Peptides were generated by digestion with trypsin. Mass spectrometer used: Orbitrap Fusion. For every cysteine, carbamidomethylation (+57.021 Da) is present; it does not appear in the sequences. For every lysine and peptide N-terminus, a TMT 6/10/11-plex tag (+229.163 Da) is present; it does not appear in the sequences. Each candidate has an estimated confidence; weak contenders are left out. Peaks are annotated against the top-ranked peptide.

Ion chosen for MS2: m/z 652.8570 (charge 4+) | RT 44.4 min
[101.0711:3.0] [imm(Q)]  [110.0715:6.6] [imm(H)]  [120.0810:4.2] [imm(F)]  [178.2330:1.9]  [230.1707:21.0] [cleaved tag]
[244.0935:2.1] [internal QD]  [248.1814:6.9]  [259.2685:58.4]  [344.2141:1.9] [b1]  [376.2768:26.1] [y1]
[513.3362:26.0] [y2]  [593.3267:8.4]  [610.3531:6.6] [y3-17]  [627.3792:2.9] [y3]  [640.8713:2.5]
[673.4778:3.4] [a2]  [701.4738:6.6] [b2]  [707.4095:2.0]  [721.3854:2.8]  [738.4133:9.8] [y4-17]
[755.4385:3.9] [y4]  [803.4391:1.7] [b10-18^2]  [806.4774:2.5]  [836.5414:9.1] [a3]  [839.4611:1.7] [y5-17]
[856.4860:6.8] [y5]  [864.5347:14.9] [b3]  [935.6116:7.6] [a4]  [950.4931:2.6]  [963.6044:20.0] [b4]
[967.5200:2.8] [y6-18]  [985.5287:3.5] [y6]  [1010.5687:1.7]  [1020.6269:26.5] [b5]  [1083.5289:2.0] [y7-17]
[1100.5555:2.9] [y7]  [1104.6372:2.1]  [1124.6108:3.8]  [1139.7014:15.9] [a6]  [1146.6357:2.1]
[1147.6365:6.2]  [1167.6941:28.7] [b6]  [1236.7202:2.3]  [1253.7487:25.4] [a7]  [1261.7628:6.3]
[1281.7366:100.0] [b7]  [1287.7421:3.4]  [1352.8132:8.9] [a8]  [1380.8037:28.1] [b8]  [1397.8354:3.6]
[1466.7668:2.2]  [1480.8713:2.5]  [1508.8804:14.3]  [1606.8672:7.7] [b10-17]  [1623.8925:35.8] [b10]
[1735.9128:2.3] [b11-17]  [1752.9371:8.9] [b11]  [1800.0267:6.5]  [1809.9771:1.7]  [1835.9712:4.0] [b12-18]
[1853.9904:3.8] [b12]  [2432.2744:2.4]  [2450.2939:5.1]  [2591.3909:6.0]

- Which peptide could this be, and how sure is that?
  NKYVGFNVQDETQNHK
Estimated confidence: high, 99%

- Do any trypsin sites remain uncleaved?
  The missed-cleavage count is 1, with no cut after K2.

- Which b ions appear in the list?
  b1, b2, b3, b4, b5, b6, b7, b8, b10, b11 and b12.